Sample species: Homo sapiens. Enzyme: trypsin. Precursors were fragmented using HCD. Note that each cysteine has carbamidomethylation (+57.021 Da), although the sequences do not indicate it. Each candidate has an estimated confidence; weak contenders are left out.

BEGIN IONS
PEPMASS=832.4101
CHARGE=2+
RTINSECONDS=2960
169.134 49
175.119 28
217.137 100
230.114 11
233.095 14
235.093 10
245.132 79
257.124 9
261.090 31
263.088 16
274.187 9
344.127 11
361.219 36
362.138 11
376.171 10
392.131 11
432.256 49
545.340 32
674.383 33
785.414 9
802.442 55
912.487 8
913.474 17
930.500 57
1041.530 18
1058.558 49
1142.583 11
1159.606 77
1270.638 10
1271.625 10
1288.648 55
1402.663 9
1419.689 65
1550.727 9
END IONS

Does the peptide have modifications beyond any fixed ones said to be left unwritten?
No modification to report.

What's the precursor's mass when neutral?
Neutral mass: 1662.806 Da; formula: (m/z − 1.00728) × 2.

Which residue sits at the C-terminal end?
Arginine, R.

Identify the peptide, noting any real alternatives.
IMMETQQQEIASVR - very strong

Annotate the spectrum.
175.119 (y1 +R); 274.187 (y2 +V); 361.219 (y3 +S); 432.256 (y4 +A); 545.340 (y5 +I); 674.383 (y6 +E); 802.442 (y7 +Q); 930.500 (y8 +Q); 1058.558 (y9 +Q); 1159.606 (y10 +T); 1288.648 (y11 +E); 1419.689 (y12 +M); 1550.727 (y13 +M); 245.132 (b2 +IM); 376.171 (b3 +M); 785.414 (y7-NH3); 912.487 (y8-H2O); 913.474 (y8-NH3); 1041.530 (y9-NH3); 1142.583 (y10-NH3); 1270.638 (y11-H2O); 1271.625 (y11-NH3); 1402.663 (y12-NH3); 217.137 (a2); 230.114 (int TQ); 233.095 (int ME-CO); 235.093 (int MM-CO); 257.124 (int QQ); 261.090 (int ME); 263.088 (int MM); 344.127 (int MET-H2O); 362.138 (int MET); 392.131 (int MME)

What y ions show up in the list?
y1, y2, y3, y4, y5, y6, y7, y8, y9, y10, y11, y12 and y13.